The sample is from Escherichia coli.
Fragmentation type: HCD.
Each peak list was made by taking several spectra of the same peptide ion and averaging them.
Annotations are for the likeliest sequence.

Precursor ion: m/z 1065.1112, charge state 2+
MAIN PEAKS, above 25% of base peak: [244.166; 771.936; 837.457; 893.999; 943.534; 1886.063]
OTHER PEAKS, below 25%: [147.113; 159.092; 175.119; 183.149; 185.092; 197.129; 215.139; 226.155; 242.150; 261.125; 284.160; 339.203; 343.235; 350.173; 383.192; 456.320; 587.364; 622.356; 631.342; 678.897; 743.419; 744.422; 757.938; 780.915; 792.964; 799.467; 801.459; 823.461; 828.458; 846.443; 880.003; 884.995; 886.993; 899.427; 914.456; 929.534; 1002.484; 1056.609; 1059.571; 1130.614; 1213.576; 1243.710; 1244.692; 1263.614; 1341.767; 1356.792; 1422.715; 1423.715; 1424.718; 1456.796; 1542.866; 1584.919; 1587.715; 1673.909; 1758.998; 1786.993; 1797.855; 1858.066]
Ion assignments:
ion	m/z
y1+ +K	147.11
y2+ +P	244.17
y3+ +V	343.24
y4+ +I	456.32
y5+ +M	587.36
y14+	1584.92
y14++	792.96
b11+	1130.61
b12+ +I	1243.71
b12++	622.36
b13+ +L	1356.79
b13++	678.90
b14+ +W	1542.87
b14++	771.94
b15+ +M	1673.91
b15++	837.46
b16+ +I	1786.99
b16++	894.00
b17+ +V	1886.06
b17++	943.53
y2-H2O+	226.16
b3-H2O+	284.16
b16-H2O++	885.00
a16+	1759.00
a17+	1858.07
precursor-NH3++	1056.61
int VP	197.13
imm(W)	159.09
Assignment: TSLKDTTVGRAILWMIVPK
Probability correct: 99%
Close rivals: none in contention
Mods: none
Formula: C97H165N25O26S
Stretches of unproven order: T1-D5, T6-A11